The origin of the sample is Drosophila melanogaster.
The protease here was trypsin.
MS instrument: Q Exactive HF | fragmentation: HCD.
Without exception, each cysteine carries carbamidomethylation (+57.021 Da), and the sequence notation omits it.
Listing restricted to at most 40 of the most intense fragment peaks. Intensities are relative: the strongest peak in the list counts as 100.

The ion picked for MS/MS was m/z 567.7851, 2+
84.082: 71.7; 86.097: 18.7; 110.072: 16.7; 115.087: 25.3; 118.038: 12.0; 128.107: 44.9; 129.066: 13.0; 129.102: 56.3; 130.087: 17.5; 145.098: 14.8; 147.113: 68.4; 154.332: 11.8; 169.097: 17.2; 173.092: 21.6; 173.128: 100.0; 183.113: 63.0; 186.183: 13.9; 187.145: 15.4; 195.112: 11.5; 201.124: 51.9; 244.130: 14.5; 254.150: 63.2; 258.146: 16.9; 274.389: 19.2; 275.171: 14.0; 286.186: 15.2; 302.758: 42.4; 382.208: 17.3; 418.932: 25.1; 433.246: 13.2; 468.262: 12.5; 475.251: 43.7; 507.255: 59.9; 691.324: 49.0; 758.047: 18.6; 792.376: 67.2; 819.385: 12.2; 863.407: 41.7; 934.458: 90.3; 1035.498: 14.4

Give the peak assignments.
84.082 (imm(K-NH3)) | 129.102 (y1-H2O) | 130.087 (y1-NH3) | 145.098 (int(TA-CO)) | 147.113 (y1) | 173.092 (int(TA)) | 173.128 (a2) | 183.113 (b2-H2O) | 201.124 (b2) | 244.130 (int(TAA)) | 254.150 (b3-H2O) | 258.146 (y2-NH3) | 275.171 (y2) | 475.251 (y4) | 691.324 (y6) | 792.376 (y7) | 863.407 (y8) | 934.458 (y9) | 1035.498 (y10)

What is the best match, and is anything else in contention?
VTAATSEAEQK
Certainty: 0.99